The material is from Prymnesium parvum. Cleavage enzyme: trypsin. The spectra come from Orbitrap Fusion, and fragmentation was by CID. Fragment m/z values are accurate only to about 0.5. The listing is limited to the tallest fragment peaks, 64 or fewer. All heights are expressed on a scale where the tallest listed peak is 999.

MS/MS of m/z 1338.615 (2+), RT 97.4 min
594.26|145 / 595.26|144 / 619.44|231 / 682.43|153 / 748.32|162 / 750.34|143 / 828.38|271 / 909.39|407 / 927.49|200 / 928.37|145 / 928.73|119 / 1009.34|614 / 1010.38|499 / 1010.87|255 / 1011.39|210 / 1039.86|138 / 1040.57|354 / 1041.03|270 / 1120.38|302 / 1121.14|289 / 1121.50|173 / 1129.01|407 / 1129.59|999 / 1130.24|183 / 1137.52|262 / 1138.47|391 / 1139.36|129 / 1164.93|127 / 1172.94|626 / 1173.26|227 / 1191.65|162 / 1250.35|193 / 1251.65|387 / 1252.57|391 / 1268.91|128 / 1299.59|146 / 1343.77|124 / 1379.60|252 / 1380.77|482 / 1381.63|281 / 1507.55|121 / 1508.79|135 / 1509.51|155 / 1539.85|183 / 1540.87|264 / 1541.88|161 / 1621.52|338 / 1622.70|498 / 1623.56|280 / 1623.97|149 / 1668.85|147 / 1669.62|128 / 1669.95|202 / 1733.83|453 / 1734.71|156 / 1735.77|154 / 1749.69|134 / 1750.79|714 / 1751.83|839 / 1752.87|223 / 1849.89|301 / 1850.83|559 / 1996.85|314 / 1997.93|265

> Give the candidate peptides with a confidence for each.
GYISPYFVQNQELQTC[Carbamidomethyl]EFNNPK
Conf.: almost certain, 99%

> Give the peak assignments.
1750.79: b15-H2O | 1009.34: y8 | 1010.38: y8 isotope | 909.39: b8-H2O | 1129.01: y18++ | 1621.52: y13 | 828.38: b7 | 1137.52: y9 | 1379.60: y11 | 619.44: y5 | 927.49: b8 | 1250.35: y10 | 1539.85: b13 | 748.32: y6 | 928.37: b8 isotope | 1749.69: y14 | 1507.55: y12

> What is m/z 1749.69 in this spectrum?
You are looking at y14 at m/z 1749.69, which corresponds to the last 14 residues (QNQELQTCEFNNPK), charge 1+.

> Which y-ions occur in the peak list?
y5, y6, y8, y9, y10, y11, y12, y13, y14 and y18.